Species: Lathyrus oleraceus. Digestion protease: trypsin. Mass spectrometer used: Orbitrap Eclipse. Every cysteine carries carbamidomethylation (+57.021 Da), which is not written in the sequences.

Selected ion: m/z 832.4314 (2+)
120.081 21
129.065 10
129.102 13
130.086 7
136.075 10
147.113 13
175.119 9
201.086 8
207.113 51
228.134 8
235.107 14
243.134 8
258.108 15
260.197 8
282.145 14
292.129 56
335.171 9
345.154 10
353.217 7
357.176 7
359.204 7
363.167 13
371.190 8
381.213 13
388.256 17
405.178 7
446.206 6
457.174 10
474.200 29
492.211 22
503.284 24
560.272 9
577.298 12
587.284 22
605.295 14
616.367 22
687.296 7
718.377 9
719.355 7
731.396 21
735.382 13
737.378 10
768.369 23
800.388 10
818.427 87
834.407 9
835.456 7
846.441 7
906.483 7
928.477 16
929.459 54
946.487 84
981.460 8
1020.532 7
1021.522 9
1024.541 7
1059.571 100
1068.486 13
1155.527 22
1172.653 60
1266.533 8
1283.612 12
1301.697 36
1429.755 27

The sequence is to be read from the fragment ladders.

Precursor record: m/z 832.4314 | charge 2+ | neutral mass 1662.848 Da.

We read the y series from the C-terminus, starting from water plus a proton (19.018):
y1 147.113: +128.095 = K
y2 260.197: +113.084 = L/I
y3 388.256: +128.059 = Q
y4 503.284: +115.028 = D
y5 616.367: +113.083 = L/I
y6 731.396: +115.029 = D
y7 818.427: +87.031 = S
y8 946.487: +128.060 = Q
y9 1059.571: +113.084 = L/I
y10 1172.653: +113.082 = L/I
y11 1301.697: +129.044 = E
y? 1429.755: +128.058 = a mass that would fit Q, or A + G
Between the last y ion and the whole peptide (MH+): 234.10 = a mass that would fit A + Y, or F + S, or H + P

From a start of one proton (1.007), the b ions read from the N-terminal end:
b2 235.107: +234.100 = a mass that would fit A + Y, or F + S, or H + P
b3 292.129: +57.022 = G
b4 363.167: +71.038 = A
b5 492.211: +129.044 = E
b6 605.295: +113.084 = L/I
b7 718.377: +113.082 = L/I
b8 846.441: +128.064 = Q

That gives {234.100}GAELLQSDLDQLK; these steps do not settle the rest. L = Leu or Ile.

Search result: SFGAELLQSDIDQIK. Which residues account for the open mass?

234.100 Da is SF, whose residues add up to 234.100.
Whole peptide: calculated 1662.846 Da, measured 1662.848.

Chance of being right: 0.99
Ions assigned: 147.113 [y1], 260.197 [y2], 388.256 [y3], 503.284 [y4], 616.367 [y5], 731.396 [y6], 818.427 [y7], 946.487 [y8], 1059.571 [y9], 1172.653 [y10], 1301.697 [y11], 1429.755 [y13], 235.107 [b2], 292.129 [b3], 363.167 [b4], 492.211 [b5], 605.295 [b6], 718.377 [b7], 846.441 [b8], 129.102 [y1-H2O], 130.086 [y1-NH3], 928.477 [y8-H2O], 929.459 [y8-NH3], 345.154 [b4-H2O], 474.200 [b5-H2O], 587.284 [b6-H2O], 207.113 [a2], 335.171 [a4], 577.298 [a6], 129.065 [GA internal], 201.086 [AE internal], 243.134 [EL internal], 258.108 [GAE internal], 357.176 [IDQ internal], 371.190 [GAEL internal], 405.178 [FGAE internal], 120.081 [Imm-F]